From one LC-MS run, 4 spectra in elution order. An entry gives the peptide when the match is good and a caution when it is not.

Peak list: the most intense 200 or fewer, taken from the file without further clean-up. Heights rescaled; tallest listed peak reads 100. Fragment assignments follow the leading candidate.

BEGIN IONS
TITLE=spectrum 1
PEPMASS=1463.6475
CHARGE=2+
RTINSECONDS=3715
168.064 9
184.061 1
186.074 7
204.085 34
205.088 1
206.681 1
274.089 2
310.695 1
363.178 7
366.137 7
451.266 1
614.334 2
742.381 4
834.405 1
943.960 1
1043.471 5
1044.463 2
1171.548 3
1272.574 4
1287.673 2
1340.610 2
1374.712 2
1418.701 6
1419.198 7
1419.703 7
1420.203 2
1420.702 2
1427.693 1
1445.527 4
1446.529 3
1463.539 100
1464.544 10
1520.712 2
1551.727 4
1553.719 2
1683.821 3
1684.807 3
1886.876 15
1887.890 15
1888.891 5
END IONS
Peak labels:
* 204.09 = oxonium HexNAc
* 1887.89 = Y1 13C
* 1886.88 = Y1
* 168.06 = oxonium HexNAc-2H2O
* 186.07 = oxonium HexNAc-H2O
* 366.14 = oxonium HexHexNAc
* 1043.47 = y8
* 1888.89 = Y1 13C2
* 1272.57 = y10
* 742.38 = y5
* 1171.55 = y9
* 1683.82 = Y0
* 1553.72 = y13-NH3
* 614.33 = y4
* 451.27 = y3
* 943.96 = Y1++
* 205.09 = oxonium HexNAc 13C
Rank 1: LANLTQGEDQYYLR, glycosylated (about 1241 Da of glycan, composition uncertain), taking the precursor as the M+1 isotope peak 90%

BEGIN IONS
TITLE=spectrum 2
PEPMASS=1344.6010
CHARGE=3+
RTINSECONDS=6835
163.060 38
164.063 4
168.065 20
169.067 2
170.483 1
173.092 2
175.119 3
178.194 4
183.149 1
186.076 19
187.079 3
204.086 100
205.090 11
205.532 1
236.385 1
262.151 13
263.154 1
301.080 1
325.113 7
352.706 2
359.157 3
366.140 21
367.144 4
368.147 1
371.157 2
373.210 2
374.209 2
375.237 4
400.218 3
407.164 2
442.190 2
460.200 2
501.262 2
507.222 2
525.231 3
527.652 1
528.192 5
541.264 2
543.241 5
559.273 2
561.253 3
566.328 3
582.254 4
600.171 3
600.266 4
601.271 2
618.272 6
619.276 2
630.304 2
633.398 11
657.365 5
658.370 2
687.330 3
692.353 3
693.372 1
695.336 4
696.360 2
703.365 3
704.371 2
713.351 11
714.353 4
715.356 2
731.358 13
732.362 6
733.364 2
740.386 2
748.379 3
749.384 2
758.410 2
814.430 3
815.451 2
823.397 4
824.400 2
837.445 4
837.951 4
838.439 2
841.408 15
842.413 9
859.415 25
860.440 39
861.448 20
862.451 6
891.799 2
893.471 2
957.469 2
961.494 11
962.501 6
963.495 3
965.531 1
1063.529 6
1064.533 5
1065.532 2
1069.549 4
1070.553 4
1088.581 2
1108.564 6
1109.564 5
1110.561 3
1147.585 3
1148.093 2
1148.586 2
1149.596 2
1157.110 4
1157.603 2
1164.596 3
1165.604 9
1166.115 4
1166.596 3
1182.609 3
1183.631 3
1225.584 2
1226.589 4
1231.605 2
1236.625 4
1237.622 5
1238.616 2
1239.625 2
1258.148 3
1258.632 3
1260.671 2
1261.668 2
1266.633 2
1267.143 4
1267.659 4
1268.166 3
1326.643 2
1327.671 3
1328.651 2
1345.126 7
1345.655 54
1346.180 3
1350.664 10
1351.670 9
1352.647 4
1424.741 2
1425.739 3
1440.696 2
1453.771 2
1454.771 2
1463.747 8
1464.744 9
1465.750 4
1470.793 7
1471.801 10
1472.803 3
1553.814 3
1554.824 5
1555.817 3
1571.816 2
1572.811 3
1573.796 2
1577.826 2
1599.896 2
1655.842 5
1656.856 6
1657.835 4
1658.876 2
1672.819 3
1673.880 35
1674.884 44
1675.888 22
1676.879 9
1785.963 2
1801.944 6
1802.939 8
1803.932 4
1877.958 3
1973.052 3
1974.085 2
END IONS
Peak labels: nothing assigned
Rank 1: no peptide assigned

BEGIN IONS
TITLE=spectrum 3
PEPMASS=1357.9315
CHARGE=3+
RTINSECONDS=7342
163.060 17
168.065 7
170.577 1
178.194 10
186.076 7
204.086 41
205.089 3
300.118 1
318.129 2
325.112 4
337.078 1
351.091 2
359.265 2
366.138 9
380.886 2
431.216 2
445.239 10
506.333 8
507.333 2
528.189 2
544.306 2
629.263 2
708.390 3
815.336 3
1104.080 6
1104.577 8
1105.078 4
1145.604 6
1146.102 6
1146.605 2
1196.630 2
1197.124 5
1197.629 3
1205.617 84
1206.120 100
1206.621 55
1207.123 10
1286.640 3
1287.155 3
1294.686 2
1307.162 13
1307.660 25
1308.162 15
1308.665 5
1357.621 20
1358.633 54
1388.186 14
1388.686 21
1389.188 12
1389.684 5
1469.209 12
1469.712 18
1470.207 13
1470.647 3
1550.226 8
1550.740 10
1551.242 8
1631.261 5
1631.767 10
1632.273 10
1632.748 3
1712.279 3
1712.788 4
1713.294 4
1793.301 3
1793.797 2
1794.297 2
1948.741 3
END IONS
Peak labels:
* 1206.12 = Y1++ 13C
* 1205.62 = Y1++
* 1206.62 = Y1++ 13C2
* 204.09 = oxonium HexNAc
* 1307.66 = Y2++ 13C
* 1388.69 = Y3++ 13C
* 1469.71 = Y4++ 13C
* 1308.16 = Y2++ 13C2
* 1388.19 = Y3++
* 1470.21 = Y4++ 13C2
* 1307.16 = Y2++
* 1469.21 = Y4++
* 1389.19 = Y3++ 13C2
* 1207.12 = Y1++ 13C3
* 1550.74 = Y5++ 13C
* 366.14 = oxonium HexHexNAc
* 506.33 = y4
* 1550.23 = Y5++
* 1551.24 = Y5++ 13C2
* 1104.58 = Y0++ 13C
* 168.07 = oxonium HexNAc-2H2O
* 186.08 = oxonium HexNAc-H2O
* 1104.08 = Y0++
* 1308.67 = Y2++ 13C3
* 1389.68 = Y3++ 13C3
* 1105.08 = Y0++ 13C2
* 205.09 = oxonium HexNAc 13C
* 708.39 = y6
* 359.27 = y3
* 318.13 = b3
* 431.22 = b4
* 528.19 = oxonium Hex2HexNAc
* 507.33 = y4 13C
* 300.12 = b3-H2O
Rank 1: STEILQDLTDRN(HexNAc2Hex9)ISDFLVK 90%
Precursor mass error: -2.4 ppm
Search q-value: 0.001

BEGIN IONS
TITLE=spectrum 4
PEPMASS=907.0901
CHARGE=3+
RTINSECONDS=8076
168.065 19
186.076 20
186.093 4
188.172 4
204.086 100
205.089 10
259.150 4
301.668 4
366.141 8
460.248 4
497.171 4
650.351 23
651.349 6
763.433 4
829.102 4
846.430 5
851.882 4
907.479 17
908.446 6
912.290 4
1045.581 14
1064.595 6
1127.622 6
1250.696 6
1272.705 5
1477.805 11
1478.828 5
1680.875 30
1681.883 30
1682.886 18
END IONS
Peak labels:
* 204.09 = oxonium HexNAc
* 1681.88 = Y1 13C
* 1680.88 = Y1
* 650.35 = y6
* 186.08 = oxonium HexNAc-H2O
* 168.07 = oxonium HexNAc-2H2O
* 1682.89 = Y1 13C2
* 1477.81 = Y0
* 205.09 = oxonium HexNAc 13C
* 366.14 = oxonium HexHexNAc
* 1064.60 = y10
* 651.35 = y6 13C
* 1250.70 = y11
* 763.43 = y7
Rank 1: LNWTSLLPASFTK with an N-glycan of about 1241 Da, composition not settled 90%

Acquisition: The sample under study is from Homo sapiens. Sample details: material: retinal pigment epithelium, organelle-enriched fraction; clinical group: no AMD (Minnesota Grading System stage 1). Enzyme: trypsin. Measured on Orbitrap Fusion Lumos.